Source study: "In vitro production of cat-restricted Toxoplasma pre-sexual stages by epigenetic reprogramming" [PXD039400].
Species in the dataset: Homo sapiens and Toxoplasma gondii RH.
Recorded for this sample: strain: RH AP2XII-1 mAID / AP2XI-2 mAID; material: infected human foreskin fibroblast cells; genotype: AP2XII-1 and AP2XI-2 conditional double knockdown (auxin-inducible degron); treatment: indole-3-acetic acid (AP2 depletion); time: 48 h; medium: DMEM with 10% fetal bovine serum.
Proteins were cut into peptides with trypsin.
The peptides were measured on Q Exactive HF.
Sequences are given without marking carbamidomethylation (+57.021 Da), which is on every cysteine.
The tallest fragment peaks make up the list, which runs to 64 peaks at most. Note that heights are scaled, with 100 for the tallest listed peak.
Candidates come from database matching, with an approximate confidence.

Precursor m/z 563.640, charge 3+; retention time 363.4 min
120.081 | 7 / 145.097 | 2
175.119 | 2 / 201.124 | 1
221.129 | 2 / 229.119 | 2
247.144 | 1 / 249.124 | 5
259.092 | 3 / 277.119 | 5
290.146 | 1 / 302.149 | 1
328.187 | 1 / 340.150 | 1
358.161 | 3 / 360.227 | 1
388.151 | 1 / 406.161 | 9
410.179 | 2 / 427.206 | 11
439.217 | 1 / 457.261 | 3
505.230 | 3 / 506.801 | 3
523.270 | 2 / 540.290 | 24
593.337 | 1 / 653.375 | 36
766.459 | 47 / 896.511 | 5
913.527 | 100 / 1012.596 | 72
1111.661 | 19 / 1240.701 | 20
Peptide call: ATFEEVVFLLLHDR
Estimated confidence: 0.99
Alternatives: none
Modifications: none | Calculated monoisotopic mass: 1687.8934 Da | Backbone bonds with an ion: 10 of 13
Annotation: 120.081 is immonium F; 145.097 is a2; 175.119 is y1; 201.124 is int(EV-CO); 221.129 is int(TF-CO); 229.119 is int(EV); 247.144 is int(VF); 249.124 is int(TF); 259.092 is int(EE); 277.119 is int(FE); 290.146 is y2; 302.149 is b3-H2O; 328.187 is int(EVV); 340.150 is int(EEV-H2O); 358.161 is int(EEV); 360.227 is int(VFL); 388.151 is int(FEE-H2O); 406.161 is int(FEE); 410.179 is y3-NH3; 427.206 is y3; 505.230 is int(FEEV); 506.801 is y8(2+); 540.290 is y4; 653.375 is y5; 766.459 is y6; 913.527 is y7; 1012.596 is y8; 1111.661 is y9; 1240.701 is y10